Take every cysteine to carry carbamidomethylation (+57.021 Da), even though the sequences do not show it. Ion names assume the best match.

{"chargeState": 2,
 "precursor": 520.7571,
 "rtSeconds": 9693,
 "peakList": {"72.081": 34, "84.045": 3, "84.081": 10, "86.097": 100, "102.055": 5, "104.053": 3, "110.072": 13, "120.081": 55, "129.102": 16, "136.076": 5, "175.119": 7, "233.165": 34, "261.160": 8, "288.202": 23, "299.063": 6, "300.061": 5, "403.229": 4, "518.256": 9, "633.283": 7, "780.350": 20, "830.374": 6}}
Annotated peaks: [(86.097, "L/I immonium"), (120.081, "F immonium"), (175.119, "y1"), (233.165, "a2"), (261.160, "b2"), (288.202, "y2"), (403.229, "y3"), (518.256, "y4"), (633.283, "y5"), (780.350, "y6")]
Peptide candidates:
* LFFDN(+0.98)DLR (high)
Monoisotopic mass: 1039.4975 Da; Precursor error: +2.1 ppm; Bond coverage: 6 of 7; Species: Pseudomonas putida; Neutral mass: 1039.500 Da; Stretches of unproven order: L1-F2

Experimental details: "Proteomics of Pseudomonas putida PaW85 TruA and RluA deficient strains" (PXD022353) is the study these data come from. The biological source of the sample is Pseudomonas putida KT2440. Sample conditions: strain: PaW85 (KT2440 isogenic); material: whole cells; genotype: rluA deletion; medium: M9 glucose + casamino acids; time: mid-log phase. The protease here was trypsin. MS used: LTQ Orbitrap XL.